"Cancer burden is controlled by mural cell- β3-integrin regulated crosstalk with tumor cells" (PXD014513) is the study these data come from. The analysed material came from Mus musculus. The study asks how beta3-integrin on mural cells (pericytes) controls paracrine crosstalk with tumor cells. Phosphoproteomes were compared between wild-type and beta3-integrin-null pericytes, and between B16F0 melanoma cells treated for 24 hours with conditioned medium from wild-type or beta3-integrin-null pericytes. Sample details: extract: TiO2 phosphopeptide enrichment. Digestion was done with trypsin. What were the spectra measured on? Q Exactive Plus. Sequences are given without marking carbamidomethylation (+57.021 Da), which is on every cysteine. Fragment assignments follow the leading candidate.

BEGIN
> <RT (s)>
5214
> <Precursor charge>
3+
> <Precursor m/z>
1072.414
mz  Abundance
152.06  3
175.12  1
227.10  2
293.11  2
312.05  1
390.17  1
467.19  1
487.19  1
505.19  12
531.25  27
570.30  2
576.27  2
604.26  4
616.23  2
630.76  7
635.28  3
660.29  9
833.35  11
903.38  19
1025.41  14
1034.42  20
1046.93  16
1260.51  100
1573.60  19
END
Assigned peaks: y1 (175.12); EP internal (227.10); b2 (293.11); PEY internal (390.17); EPEM internal (487.19); PEYD internal (505.19); y5 (531.25); PEYDV internal (604.26); y11^2 (630.76); PAFGFD internal (635.28); y6 (660.29); y8 (903.38); b8 (1025.41); y9 (1034.42); y19-98^2 (1046.93); y11 (1260.51); y14-98 (1573.60)
Peptide: YEEPEYDVPAFGFDS(ph)EPEMNEEPSGDR, very likely
PTMs: phosphorylation on S15; Molecular formula: C136H188N31O56PS; Monoisotopic mass: 3214.2275 Da; Intensity explained: 92%; Backbone bonds with an ion: 8 of 26; Protein's organism: Mus musculus; Residues the ladder does not order: Y1-E2, E3-V8, P9-E16, P17-E18, N20-E21, P23-D26